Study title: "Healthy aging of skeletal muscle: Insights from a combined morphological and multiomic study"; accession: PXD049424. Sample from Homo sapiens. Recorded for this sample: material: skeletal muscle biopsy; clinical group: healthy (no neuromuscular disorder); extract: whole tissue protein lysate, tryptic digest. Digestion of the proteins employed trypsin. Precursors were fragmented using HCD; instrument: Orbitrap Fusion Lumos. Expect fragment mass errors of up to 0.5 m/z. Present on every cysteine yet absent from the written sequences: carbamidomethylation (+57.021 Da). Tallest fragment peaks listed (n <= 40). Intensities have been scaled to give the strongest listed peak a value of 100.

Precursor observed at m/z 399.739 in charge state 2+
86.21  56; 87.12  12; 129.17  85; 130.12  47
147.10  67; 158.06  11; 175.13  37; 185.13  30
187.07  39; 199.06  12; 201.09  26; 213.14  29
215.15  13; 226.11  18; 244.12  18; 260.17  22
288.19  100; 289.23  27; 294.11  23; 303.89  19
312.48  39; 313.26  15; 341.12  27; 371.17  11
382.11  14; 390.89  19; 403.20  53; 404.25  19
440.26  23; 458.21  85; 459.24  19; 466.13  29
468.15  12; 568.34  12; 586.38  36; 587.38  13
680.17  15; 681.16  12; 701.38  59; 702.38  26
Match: PDKPTIK 99%
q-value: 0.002 | Protein match: Myosin-binding protein C, fast-type (MYBPC2, Q14324) | Location: 81-87 | Protein's organism: Homo sapiens | Measured neutral mass: 797.463 Da | Residues whose order the peaks leave open: P4-T5
Fragment matches:
86.21  56 (imm. L/I); 87.12  12 (unknown); 129.17  85 (y1-H2O); 130.12  47 (unknown)
147.10  67 (y1); 158.06  11 (unknown); 175.13  37 (unknown); 185.13  30 (a2)
187.07  39 (unknown); 199.06  12 (unknown); 201.09  26 (unknown); 213.14  29 (b2)
215.15  13 (unknown); 226.11  18 (unknown); 244.12  18 (unknown); 260.17  22 (y2)
288.19  100 (unknown); 289.23  27 (unknown); 294.11  23 (unknown); 303.89  19 (unknown)
312.48  39 (unknown); 313.26  15 (unknown); 341.12  27 (b3); 371.17  11 (unknown)
382.11  14 (unknown); 390.89  19 (precursor-H2O++); 403.20  53 (unknown); 404.25  19 (unknown)
440.26  23 (y4-H2O); 458.21  85 (y4); 459.24  19 (y4 iso1); 466.13  29 (unknown)
468.15  12 (unknown); 568.34  12 (y5-H2O); 586.38  36 (y5); 587.38  13 (y5 iso1)
680.17  15 (unknown); 681.16  12 (unknown); 701.38  59 (y6); 702.38  26 (y6 iso1)